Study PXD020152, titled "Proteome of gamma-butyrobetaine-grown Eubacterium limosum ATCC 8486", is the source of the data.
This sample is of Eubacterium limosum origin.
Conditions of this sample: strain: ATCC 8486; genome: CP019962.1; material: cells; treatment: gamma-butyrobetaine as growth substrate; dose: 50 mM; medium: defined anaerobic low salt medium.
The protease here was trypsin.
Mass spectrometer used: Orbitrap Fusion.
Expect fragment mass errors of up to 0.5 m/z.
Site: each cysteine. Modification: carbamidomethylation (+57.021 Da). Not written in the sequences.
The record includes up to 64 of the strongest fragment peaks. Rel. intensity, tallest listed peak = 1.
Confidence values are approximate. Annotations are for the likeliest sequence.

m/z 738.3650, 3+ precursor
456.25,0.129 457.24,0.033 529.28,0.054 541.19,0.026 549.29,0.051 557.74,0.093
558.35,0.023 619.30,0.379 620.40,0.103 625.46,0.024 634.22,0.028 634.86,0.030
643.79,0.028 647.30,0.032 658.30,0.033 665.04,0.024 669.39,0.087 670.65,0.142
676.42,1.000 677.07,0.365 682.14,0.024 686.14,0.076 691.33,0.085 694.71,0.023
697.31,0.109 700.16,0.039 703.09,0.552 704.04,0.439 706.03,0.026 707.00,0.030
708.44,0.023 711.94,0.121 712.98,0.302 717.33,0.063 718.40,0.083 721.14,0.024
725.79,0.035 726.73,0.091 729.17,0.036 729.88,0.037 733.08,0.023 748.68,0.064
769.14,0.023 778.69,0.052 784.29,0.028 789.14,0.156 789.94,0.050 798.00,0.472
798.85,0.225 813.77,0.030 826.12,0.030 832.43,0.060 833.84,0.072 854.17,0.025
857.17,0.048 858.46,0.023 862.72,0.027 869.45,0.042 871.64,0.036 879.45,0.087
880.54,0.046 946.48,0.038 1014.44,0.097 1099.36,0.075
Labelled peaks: 456.25 is y4, 619.30 is y5 +Y, 718.40 is y6 +V, 832.43 is y7 +N, 946.48 is y8 +N, 557.74 is y10(2+) +PA, 1014.44 is y18(2+), 676.42 is y18(3+), 869.45 is b8, 1099.36 is b10 +DD, 634.22 is b12(2+) +PA, 691.33 is b13(2+) +N, 798.00 is b15(2+) +NV, 879.45 is b16(2+) +Y, 457.24 is y4+i, 620.40 is y5+i
Plausible peptides:
- DAPGCVLRDDPANNVYPLAR [99%]
Mods: only the fixed ones | Chemical formula: C94H149N29O31S | Bond coverage: 8 of 19 | Protein match: Aspartate-semialdehyde dehydrogenase (asd, A0ABT5UM82) | Location: 260-279 | Precursor neutral mass: 2212.073 Da